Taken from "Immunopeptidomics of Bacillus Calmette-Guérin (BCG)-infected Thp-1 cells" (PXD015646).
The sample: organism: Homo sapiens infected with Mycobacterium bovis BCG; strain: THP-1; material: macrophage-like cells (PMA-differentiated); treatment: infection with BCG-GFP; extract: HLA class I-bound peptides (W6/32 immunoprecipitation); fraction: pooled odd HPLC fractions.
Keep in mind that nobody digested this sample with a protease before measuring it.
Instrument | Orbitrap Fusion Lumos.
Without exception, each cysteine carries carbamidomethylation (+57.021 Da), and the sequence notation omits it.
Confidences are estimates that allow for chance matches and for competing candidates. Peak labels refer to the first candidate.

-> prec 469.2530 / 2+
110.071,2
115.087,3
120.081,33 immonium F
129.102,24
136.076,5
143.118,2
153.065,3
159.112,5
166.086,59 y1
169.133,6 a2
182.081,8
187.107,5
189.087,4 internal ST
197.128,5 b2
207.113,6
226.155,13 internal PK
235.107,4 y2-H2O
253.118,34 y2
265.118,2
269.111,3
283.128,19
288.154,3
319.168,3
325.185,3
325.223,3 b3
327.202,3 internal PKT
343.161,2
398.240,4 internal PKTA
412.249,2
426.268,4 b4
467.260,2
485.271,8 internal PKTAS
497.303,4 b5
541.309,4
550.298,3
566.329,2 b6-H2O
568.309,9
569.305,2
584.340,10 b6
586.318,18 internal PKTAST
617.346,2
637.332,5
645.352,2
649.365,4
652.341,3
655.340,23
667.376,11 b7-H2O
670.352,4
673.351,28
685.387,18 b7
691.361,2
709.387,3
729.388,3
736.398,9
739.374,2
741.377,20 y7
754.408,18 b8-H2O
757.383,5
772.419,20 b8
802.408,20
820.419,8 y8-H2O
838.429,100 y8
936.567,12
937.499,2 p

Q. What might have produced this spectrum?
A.
1. VPKTASTSF (confidence 99%)

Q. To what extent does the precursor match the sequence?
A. Computed m/z 469.2531, giving -0.2 ppm error.